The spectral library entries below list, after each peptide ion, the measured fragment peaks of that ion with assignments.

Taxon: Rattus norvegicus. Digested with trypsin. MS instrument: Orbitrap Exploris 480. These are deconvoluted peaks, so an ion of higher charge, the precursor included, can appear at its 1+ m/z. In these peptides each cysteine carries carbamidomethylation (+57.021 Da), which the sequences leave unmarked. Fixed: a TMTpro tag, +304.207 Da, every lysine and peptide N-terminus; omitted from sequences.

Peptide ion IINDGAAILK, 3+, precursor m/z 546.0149
110.071 ... 21
120.080 ... 8
136.075 ... 8
153.895 ... 7
157.133 ... 11
175.119 ... 19
205.578 ... 8
211.185 ... 7
216.133 ... 9
227.073 ... 10
227.084 ... 49
230.077 ... 9
236.694 ... 6
246.042 ... 6
305.213 ... 24 <tag ion>
306.692 ... 13
322.186 ... 10
325.641 ... 6
355.733 ... 6
376.250 ... 10
384.738 ... 10
389.730 ... 34
390.302 ... 13 <a1>
393.223 ... 57
398.734 ... 20
409.240 ... 45
418.297 ... 74 <b1>
435.238 ... 7
436.253 ... 13
441.278 ... 11
446.271 ... 35
449.781 ... 7
451.319 ... 100 <y1>
489.788 ... 21
506.307 ... 9
525.306 ... 14
531.381 ... 39 <b2>
555.355 ... 20
559.022 ... 6
564.402 ... 57 <y2>
577.343 ... 29
606.340 ... 8
632.470 ... 7
645.423 ... 17 <b3>
665.740 ... 8
677.484 ... 21 <y3>
741.477 ... 7
817.473 ... 30 <b5>
865.421 ... 10
882.913 ... 7
888.508 ... 33 <b6>
959.545 ... 36 <b7>
1057.211 ... 7
1073.142 ... 8
1311.698 ... 7
How sure: confident, 99%

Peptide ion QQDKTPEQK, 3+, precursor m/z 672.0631
110.071 ... 6
115.500 ... 2
118.884 ... 2
136.071 ... 2
136.489 ... 2
170.172 ... 2
170.310 ... 2
174.152 ... 3
176.330 ... 2
227.082 ... 20
230.170 ... 19
232.176 ... 4
242.950 ... 2
293.487 ... 2
305.213 ... 14 <tag ion>
388.286 ... 7
424.257 ... 3
433.272 ... 11 <b1>
451.319 ... 11 <y1>
453.761 ... 2 <y5++>
579.376 ... 7 <y2>
583.342 ... 2
591.859 ... 3
640.321 ... 5
640.378 ... 6
649.349 ... 3
669.913 ... 5 <y6++>
676.357 ... 20 <b3>
678.115 ... 2
718.904 ... 4
791.451 ... 2 <y8++>
805.471 ... 40 <y4>
906.519 ... 7 <y5>
921.523 ... 4
944.020 ... 2
952.530 ... 3
1026.589 ... 2
1036.566 ... 4
1055.587 ... 3
1179.683 ... 2
1183.697 ... 2
1209.703 ... 13 <b5>
1279.669 ... 2
1508.453 ... 3
1628.880 ... 10
1685.911 ... 4
1696.900 ... 7
1699.919 ... 3
1701.927 ... 19
1703.926 ... 23
1706.940 ... 3
1854.031 ... 14
1858.045 ... 100
2014.174 ... 37 <precursor>
How sure: confident, 99%

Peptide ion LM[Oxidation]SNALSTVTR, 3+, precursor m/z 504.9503
116.355 ... 10
166.359 ... 11
175.119 ... 31 <y1>
177.924 ... 11
227.082 ... 100
228.098 ... 12
259.653 ... 12
277.769 ... 11
283.171 ... 49
302.756 ... 11
305.214 ... 29 <tag ion>
323.225 ... 21
386.211 ... 12
387.728 ... 13
390.303 ... 17 <a1>
403.612 ... 12
418.298 ... 97 <b1>
474.788 ... 12
563.313 ... 90 <y5>
565.334 ... 54 <b2>
596.812 ... 12
619.569 ... 11
676.397 ... 35 <y6>
679.975 ... 15
706.986 ... 12
837.448 ... 14 <b5>
900.730 ... 11
1007.480 ... 16
1029.018 ... 11
1202.818 ... 18
1204.826 ... 15
1226.952 ... 12
1331.341 ... 18
How sure: confident, 99%

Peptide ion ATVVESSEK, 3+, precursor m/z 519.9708
136.075 ... 4
147.076 ... 5 <internal SS-CO>
153.066 ... 2
154.050 ... 2
157.061 ... 3 <internal SS-H2O>
171.076 ... 4
175.071 ... 2 <internal SS>
178.053 ... 1
181.060 ... 3
189.087 ... 8 <internal ES-CO>
194.647 ... 2
199.071 ... 7 <internal ES-H2O>
201.123 ... 3 <internal TV>
210.025 ... 2
217.082 ... 5 <internal ES>
226.163 ... 2 <y1++>
227.074 ... 3
227.085 ... 3
229.118 ... 6 <internal VE>
230.170 ... 8
233.180 ... 2
238.661 ... 2
240.098 ... 3
268.092 ... 2
279.682 ... 2
286.103 ... 1
298.139 ... 3
301.678 ... 1
305.214 ... 10 <tag ion>
323.225 ... 5
348.257 ... 3 <a1>
376.251 ... 15 <b1>
388.287 ... 4
406.262 ... 2
425.239 ... 1
433.272 ... 3
449.306 ... 3 <a2>
451.319 ... 55 <y1>
459.289 ... 9 <b2-H2O>
477.299 ... 41 <b2>
492.308 ... 3
504.309 ... 2
511.314 ... 1
532.341 ... 2
548.372 ... 11 <a3>
558.356 ... 13 <b3-H2O>
562.351 ... 16 <y2-H2O>
576.367 ... 100 <b3>
580.362 ... 24 <y2>
647.441 ... 4 <a4>
649.382 ... 1 <y3-H2O>
667.394 ... 17 <y3>
675.435 ... 40 <b4>
718.403 ... 2
754.425 ... 16 <y4>
804.477 ... 11 <b5>
865.457 ... 3 <y5-H2O>
883.469 ... 6 <y5>
How sure: confident, 99%

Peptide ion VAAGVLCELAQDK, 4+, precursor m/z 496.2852
111.044 ... 14
120.080 ... 17
153.745 ... 9
154.452 ... 6
155.070 ... 26
177.112 ... 32
183.112 ... 7
195.122 ... 17
199.095 ... 10
227.084 ... 29
227.175 ... 7
239.038 ... 6
239.148 ... 10
243.122 ... 12
245.545 ... 6
256.187 ... 19
260.139 ... 7
264.070 ... 6
283.029 ... 6
286.126 ... 7
287.148 ... 9
290.080 ... 20
294.789 ... 6
305.214 ... 26 <tag ion>
338.699 ... 13 <y3-H2O++>
351.725 ... 9
361.147 ... 7
371.228 ... 12
403.163 ... 15 <internal LCE>
404.282 ... 19 <b1>
406.262 ... 7
446.459 ... 6
451.319 ... 53 <y1>
475.228 ... 7
475.319 ... 30 <b2>
505.296 ... 7
535.198 ... 6
546.354 ... 15 <b3>
566.345 ... 47 <y2>
603.378 ... 100 <b4>
677.377 ... 9 <y3-NH3>
682.492 ... 81
688.331 ... 6
694.405 ... 22 <y3>
702.445 ... 76 <b5>
718.940 ... 6
732.422 ... 11
765.440 ... 16 <y4>
863.833 ... 7
991.721 ... 87
1249.909 ... 7
1287.064 ... 7
1635.343 ... 7
1693.883 ... 6
How sure: confident, 99%